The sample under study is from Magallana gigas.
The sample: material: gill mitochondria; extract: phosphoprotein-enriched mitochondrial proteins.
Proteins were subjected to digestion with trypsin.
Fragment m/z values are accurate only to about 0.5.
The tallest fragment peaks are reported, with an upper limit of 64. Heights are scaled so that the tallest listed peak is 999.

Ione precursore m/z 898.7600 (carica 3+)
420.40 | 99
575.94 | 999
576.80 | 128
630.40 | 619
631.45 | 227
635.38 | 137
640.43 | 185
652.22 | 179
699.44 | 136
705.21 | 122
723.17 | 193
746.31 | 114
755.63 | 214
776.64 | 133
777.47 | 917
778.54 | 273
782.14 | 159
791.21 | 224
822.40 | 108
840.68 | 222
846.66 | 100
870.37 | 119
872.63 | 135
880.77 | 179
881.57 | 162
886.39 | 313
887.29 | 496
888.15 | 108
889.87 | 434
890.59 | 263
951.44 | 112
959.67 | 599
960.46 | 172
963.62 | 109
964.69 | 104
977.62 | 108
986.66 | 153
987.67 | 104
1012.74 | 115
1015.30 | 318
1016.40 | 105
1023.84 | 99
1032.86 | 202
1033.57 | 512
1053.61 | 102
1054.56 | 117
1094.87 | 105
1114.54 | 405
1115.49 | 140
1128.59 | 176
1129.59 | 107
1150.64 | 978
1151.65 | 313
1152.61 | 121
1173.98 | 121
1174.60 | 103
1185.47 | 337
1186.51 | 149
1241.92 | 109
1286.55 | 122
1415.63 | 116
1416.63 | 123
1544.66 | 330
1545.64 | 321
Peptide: GDGQMYAYEVATEEPYLFPLATTK
P(correct): 0.99
PTMs: none
Monoisotopic mass: 2693.2571 Da
Error: +0.4 ppm
Bond coverage: 14 of 23
Precursor neutral mass: 2693.258 Da
Stretches of unproven order: G1-Y6, P19-L20, A21-K24
Fragment annotation:
575.94	y10++
1150.64	y10+
777.47	y7+
630.40	y6+
959.67	b17++
1114.54	b10+
1185.47	b11+
1544.66	b14+
1545.64	b14+ M+1
1015.30	b9+
886.39	b8+
1151.65	y10+ M+1
778.54	y7+ M+1
890.59	y8+
631.45	y6+ M+1
791.21	y14++
840.68	y15++
755.63	y13++
1032.86	b18++
723.17	b7+
640.43	y11++
652.22	b6+
986.66	y17++
1186.51	b11+ M+1
1115.49	b10+ M+1
699.44	b13-H2O++
1416.63	b13+ M+1
1286.55	b12+
705.21	y12++ or b7-H2O+
1415.63	b13+
977.62	y17-H2O++
1016.40	b9+ M+1
1053.61	y9+
420.40	y4+